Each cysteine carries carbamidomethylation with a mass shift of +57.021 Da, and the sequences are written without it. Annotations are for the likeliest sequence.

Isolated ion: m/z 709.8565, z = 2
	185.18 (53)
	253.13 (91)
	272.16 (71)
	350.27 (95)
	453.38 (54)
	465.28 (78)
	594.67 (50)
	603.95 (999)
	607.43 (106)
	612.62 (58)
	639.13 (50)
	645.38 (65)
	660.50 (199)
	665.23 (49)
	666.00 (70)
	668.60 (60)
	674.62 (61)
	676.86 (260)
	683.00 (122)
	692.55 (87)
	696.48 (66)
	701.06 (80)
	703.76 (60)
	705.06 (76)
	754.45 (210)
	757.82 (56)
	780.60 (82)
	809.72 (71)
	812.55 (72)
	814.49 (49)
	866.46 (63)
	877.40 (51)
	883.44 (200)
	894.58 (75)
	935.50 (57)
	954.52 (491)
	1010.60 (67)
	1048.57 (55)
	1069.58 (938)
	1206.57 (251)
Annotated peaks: y2 at 272.16, y5 at 607.43, y6 at 754.45, y7 at 883.44, y8 at 954.52, y9 at 1069.58, y10 at 1206.57, y10 2+ at 603.95, y11 2+ at 660.50, b3 at 350.27, b4 at 465.28, b6 at 665.23, b7 at 812.55, y7-NH3 at 866.46, a2 at 185.18, precursor-H2O 2+ at 701.06
Call: VLHDAEFTAYPR
How sure: firm
Chemical formula: C65H95N17O19 | Theoretical neutral mass: 1417.6990 Da | Precursor mass error: -0.4 ppm | Share of listed intensity explained: 69% | Cleavages seen: 8 of 11 | Precursor neutral mass: 1417.698 Da | Order not shown by the fragments: T8-Y10, P11-R12

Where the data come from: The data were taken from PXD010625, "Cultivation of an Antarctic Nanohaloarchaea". The peptides come from proteins digested with trypsin. Spectra from Orbitrap Fusion Lumos. MS2 resolution: low (0.5 m/z tolerance).